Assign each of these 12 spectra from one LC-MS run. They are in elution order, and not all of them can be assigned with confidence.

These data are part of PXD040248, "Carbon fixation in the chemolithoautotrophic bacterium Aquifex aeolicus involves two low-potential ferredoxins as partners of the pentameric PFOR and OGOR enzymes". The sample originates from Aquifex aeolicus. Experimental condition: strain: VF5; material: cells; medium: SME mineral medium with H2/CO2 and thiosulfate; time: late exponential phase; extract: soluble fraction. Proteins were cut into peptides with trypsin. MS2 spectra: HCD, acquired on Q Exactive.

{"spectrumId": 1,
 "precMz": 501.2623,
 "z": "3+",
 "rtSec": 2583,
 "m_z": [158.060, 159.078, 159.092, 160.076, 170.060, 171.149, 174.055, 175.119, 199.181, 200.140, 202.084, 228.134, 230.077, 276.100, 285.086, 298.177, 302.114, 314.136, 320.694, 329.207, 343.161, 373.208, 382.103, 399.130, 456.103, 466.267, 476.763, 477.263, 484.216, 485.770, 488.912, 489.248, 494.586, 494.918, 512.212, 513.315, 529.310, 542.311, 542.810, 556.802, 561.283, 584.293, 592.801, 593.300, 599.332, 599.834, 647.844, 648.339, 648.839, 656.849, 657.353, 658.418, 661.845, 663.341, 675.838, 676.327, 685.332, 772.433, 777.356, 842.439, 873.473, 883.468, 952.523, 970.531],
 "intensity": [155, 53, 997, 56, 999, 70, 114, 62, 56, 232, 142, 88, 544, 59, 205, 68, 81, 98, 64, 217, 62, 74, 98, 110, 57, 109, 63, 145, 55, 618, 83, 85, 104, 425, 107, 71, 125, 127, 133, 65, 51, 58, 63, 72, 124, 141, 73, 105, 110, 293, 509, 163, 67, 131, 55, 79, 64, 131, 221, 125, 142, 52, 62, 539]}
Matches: {"WDNLPTDKRPEK picked at isotope +3": "99%"}
Ions assigned: 159.092: imm. W, 485.770: y8++, 230.077: internal DN, 970.531: y8, 657.353: y11++ 13C, 494.918: parent-NH3+++ 13C, 656.849: y11++, 200.140: internal NL-CO, 329.207: y5++, 477.263: y8-NH3++, 202.084: internal DN-CO, 873.473: y7, 599.834: y10++ 13C, 542.810: y9++ 13C, 772.433: y6, 542.311: y9++, 529.310: y4, 599.332: y10++, 648.839: y11-NH3++ 13C, 399.130: b3-NH3, 512.212: b4-NH3, 648.339: y11-NH3++, 494.586: parent-NH3+++, 314.136: internal PTD, 228.134: internal NL, 302.114: b2, 373.208: y3, 647.844: y11-H2O++, 320.694: y5-NH3++, 476.763: y8-H2O++, 343.161: internal DNL, 952.523: y8-H2O

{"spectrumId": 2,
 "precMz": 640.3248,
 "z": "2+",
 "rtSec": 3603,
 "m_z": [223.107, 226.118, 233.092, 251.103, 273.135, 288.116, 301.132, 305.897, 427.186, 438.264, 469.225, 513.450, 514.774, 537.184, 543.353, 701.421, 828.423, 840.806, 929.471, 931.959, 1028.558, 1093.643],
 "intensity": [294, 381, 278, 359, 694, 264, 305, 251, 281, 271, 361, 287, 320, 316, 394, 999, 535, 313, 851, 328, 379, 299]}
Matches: {"YSVTFQDKYK picked at isotope +1": "90%"}
Ions assigned: 929.471: y7, 828.423: y6, 251.103: b2, 514.774: y8++, 223.107: a2, 233.092: b2-H2O, 438.264: y3

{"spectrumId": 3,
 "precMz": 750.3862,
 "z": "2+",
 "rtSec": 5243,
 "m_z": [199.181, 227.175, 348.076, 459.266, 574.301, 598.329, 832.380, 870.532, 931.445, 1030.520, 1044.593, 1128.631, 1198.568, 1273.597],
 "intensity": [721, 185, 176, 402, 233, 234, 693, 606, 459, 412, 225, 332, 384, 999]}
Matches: {"LIGGEVVEEN[+0.9840]GNLR": "90%"}
Ions assigned: 1273.597: y12, 199.181: a2, 832.380: y7, 931.445: y8, 1030.520: y9, 459.266: y4, 1198.568: y11-H2O, 574.301: y5, 227.175: b2

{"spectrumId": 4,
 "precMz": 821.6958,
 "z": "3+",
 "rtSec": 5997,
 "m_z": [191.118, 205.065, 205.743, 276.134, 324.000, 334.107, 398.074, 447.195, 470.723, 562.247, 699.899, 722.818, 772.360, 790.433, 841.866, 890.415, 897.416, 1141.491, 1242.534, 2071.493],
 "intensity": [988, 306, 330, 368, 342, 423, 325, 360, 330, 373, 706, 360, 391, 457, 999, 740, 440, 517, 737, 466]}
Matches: {"AFGM[+15.9949]ELNPDEVTDEVNNHNGDK picked at isotope +2": "60%"}
Ions assigned: 841.866: y15++, 191.118: a2, 1242.534: y11, 1141.491: y10, 897.416: y8, 334.107: internal GM[+15.9949]E, 562.247: y10-H2O++, 276.134: b3, 205.065: internal GM[+15.9949]

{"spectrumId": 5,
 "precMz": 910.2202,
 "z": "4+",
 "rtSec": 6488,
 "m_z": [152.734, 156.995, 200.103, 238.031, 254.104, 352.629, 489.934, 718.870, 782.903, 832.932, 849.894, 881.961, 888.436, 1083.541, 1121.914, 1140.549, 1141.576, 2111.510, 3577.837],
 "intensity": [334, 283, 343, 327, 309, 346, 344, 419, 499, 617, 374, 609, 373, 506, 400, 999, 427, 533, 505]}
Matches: {"IYIGHRPENLGDAQVVVYSSAVKPDNPEIQEAK picked at isotope +1": "60%"}
Ions assigned: 1140.549: y10, 881.961: b16++, 782.903: b14++, 718.870: b13++, 888.436: y16++

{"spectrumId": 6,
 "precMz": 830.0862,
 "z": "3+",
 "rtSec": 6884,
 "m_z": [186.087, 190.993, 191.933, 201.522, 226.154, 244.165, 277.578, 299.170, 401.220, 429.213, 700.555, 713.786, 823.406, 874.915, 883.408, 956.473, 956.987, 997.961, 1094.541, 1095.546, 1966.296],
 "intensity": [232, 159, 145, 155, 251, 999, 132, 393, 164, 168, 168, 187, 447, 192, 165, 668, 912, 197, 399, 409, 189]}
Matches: {"QGIFEPHRLPAEEMEYTTLPK picked at isotope +2": "60%"}
Ions assigned: 244.165: y2, 956.473: y16++, 823.406: parent-H2O+++, 1094.541: y18++, 299.170: b3, 226.154: y2-H2O, 186.087: b2, 429.213: b4-NH3

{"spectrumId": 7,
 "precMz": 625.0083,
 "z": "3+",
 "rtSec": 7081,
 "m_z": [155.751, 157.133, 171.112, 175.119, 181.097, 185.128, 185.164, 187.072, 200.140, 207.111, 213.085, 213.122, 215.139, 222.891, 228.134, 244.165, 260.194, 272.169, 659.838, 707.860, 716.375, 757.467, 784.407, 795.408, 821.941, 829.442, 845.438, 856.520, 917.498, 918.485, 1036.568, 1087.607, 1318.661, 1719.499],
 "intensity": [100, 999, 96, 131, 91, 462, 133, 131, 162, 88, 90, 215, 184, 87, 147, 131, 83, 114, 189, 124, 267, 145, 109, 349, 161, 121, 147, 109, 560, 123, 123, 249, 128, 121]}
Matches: {"AIVSALGC[+71.0371]GIGEDLDLKK": "40%"}
Ions assigned: 157.133: a2, 917.498: y8, 185.128: b2, 795.408: y15++, 716.375: y13++, 1087.607: y10, 659.838: y12++, 228.134: internal GIG, 187.072: internal GE, 1318.661: y12, 707.860: y13-NH3++, 171.112: internal LG

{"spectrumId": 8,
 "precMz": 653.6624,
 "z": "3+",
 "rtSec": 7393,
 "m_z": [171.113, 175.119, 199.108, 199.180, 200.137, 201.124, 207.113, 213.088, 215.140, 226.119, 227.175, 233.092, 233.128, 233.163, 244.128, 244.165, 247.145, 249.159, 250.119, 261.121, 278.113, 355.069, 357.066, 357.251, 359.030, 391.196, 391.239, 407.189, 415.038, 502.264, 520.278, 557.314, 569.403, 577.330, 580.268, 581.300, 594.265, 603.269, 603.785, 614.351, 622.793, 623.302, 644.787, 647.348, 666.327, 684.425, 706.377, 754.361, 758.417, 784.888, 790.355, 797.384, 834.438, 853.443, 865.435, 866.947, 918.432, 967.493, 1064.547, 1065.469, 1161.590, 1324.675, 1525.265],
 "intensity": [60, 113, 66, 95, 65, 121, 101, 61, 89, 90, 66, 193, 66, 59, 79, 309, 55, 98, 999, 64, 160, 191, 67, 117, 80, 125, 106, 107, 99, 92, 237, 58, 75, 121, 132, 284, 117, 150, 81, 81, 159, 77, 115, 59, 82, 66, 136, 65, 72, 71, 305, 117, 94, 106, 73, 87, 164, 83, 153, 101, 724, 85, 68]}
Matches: {"NYIDKYPPNFESVFPK picked at isotope +1": "99%"}
Ions assigned: 250.119: a2, 1161.590: y10, 244.165: y2, 581.300: y10++, 520.278: internal YIDK, 278.113: b2, 1064.547: y9, 706.377: y6, 391.196: b3, 577.330: y5, 797.384: b6, 407.189: internal DKY, 853.443: y7, 391.239: y3, 1324.675: y11, 967.493: y8, 244.128: internal DK, 233.128: internal YP-CO, 261.121: internal YP, 247.145: internal VF

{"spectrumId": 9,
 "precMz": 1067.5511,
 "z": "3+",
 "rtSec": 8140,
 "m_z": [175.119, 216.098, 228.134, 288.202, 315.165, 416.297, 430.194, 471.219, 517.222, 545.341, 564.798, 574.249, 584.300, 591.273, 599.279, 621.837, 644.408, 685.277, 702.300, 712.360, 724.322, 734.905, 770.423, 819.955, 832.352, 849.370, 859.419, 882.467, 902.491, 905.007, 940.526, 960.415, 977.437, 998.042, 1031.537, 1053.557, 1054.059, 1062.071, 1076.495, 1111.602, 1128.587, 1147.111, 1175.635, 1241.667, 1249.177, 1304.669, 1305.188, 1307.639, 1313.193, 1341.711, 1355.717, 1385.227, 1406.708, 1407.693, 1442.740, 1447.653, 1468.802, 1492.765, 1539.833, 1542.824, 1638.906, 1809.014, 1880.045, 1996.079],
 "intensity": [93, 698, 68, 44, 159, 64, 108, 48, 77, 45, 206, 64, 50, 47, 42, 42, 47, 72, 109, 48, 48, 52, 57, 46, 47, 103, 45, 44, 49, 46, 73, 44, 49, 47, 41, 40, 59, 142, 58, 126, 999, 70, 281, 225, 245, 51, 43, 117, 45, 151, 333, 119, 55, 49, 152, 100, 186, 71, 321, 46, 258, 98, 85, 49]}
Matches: {"TNVDSGQFGAVQDAGIVALNLPEEEVEKIR picked at isotope +2": "99%"}
Ions assigned: 1128.587: y9, 216.098: b2, 1355.717: y11, 1539.833: y13, 1175.635: y22++, 1638.906: y14, 1249.177: y23++, 1241.667: y10, 564.798: y9++, 1468.802: y12, 315.165: b3, 1442.740: y27++, 1341.711: y25++, 1062.071: y19++, 1111.602: y20++, 1385.227: y26++, 702.300: b7, 430.194: b4, 849.370: b8, 1447.653: b15, 1809.014: y16, 175.119: y1, 1880.045: y17, 517.222: b5, 940.526: y17++, 685.277: b7-NH3, 1147.111: y21++, 228.134: internal VQ, 416.297: y3, 574.249: b6, 1054.059: y19-NH3++ 13C, 1076.495: b11, 770.423: y13++, 734.905: y12++, 1304.669: y24-NH3++, 902.491: y7, 977.437: b10, 644.408: y5, 832.352: b8-NH3, 998.042: y18++, 819.955: y14++, 905.007: y16++, 1313.193: y24++, 545.341: y4, 960.415: b10-NH3, 288.202: y2, 1031.537: y8, 1053.557: y19-NH3++

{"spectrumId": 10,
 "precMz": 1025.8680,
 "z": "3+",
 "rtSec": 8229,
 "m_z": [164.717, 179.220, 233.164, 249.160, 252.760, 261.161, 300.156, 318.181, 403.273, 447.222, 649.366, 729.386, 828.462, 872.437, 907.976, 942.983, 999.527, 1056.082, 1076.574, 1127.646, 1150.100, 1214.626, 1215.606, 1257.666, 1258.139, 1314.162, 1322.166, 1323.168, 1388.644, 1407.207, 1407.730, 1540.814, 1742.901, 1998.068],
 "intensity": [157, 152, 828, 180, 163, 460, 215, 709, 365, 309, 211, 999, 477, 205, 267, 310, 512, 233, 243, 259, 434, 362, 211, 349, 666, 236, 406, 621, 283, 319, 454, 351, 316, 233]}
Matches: {"IFGIESQGMILAASDGENLSVIVPDRDVK picked at isotope +2": "85%"}
Ions assigned: 729.386: y6, 233.164: a2, 318.181: b3, 999.527: y19++, 828.462: y7, 261.161: b2, 1150.100: y22++, 1322.166: y25++, 1540.814: y14, 1257.666: y24++, 1407.207: y27++, 1742.901: y16, 942.983: y18++, 447.222: internal FGIE, 1127.646: y10, 1998.068: y19, 1056.082: y20++, 300.156: internal GIE

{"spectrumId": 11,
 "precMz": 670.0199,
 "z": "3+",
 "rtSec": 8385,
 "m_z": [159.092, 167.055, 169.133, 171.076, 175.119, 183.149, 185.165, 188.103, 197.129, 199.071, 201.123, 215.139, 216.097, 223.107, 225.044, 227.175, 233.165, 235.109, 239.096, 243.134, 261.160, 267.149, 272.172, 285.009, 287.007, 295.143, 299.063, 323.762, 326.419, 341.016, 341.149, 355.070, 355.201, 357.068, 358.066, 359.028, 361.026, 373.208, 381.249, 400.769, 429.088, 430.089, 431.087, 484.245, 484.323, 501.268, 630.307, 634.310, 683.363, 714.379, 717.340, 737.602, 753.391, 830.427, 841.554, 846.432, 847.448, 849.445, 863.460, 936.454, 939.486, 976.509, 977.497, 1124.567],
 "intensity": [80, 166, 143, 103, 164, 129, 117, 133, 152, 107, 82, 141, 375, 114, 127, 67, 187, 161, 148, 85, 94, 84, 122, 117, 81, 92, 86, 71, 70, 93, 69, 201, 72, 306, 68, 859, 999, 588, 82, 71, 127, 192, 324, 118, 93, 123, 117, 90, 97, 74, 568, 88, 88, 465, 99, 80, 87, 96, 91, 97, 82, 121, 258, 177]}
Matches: {"NTSPVIASLFFLSEQPEK picked at isotope +1": "99%"}
Ions assigned: 373.208: y3, 717.340: y6, 830.427: y7, 216.097: b2, 977.497: y8, 1124.567: y9, 188.103: a2, 501.268: y4, 484.245: y4-NH3, 630.307: y5, 199.071: b2-NH3, 683.363: b7, 381.249: internal PVIA, 355.201: y3-H2O

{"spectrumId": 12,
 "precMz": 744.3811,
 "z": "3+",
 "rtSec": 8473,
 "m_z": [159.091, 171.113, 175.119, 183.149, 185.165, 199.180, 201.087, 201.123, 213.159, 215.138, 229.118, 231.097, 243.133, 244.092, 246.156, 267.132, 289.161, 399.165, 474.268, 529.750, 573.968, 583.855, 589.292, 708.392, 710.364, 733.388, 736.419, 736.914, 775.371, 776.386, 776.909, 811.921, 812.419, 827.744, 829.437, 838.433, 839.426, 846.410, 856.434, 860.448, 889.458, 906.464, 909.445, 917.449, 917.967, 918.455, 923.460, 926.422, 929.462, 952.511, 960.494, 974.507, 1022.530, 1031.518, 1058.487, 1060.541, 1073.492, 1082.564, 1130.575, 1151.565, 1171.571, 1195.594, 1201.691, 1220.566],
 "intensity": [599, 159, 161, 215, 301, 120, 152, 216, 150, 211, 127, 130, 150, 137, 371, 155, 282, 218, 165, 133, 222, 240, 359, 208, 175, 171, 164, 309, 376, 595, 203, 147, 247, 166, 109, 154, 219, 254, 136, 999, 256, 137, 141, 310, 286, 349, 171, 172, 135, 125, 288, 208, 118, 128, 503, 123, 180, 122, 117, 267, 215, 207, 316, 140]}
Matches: {"ASWGREEIEIVAINDLTDAK picked at isotope +1": "55%"}
Ions assigned: 159.091: imm. W, 776.386: y7, 1058.487: b9, 960.494: y9, 889.458: y8, 201.123: y2-NH3, 1171.571: b10, 906.464: y16-NH3++, 929.462: b8, 529.750: b9++